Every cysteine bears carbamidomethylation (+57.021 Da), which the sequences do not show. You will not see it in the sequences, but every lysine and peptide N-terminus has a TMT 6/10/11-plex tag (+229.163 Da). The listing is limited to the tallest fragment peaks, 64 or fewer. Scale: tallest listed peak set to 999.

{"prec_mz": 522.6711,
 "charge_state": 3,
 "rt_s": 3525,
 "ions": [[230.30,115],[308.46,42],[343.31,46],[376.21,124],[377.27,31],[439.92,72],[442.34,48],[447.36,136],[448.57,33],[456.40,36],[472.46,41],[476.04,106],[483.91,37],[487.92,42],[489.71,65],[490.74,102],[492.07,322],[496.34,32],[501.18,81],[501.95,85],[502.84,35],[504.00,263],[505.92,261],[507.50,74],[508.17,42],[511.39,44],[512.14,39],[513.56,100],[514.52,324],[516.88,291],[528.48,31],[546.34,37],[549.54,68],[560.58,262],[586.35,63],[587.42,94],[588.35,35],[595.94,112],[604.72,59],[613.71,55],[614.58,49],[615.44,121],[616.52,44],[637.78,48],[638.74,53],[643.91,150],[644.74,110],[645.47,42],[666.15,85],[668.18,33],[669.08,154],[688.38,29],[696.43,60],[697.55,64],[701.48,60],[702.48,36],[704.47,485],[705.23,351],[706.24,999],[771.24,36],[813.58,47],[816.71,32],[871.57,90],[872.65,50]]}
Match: YKQQLAK
Reliability: fairly high, 90%
Mods: only the fixed ones | Theoretical neutral mass: 1564.9909 Da | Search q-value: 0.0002 | Measured neutral mass: 1564.991 Da | Order not fixed by the main ion series: Y1-Q3
Ion assignments: 376.21 [y1]; 377.27 [y1 13C]; 447.36 [y2]; 504.00 [b4^2]; 516.88 [prec-18^3]; 560.58 [b5^2 or y3]; 595.94 [b6^2]; 688.38 [y4]

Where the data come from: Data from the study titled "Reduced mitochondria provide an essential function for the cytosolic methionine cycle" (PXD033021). Sample origin: Paratrimastix pyriformis. Recorded for this sample: material: cells; tmt channels: differential centrifugation subcellular fractions (LOPIT). Protease: trypsin. For these measurements the instrument was Orbitrap Fusion and fragmentation was done by CID. Low-resolution MS/MS; allow 0.5 m/z on fragment masses.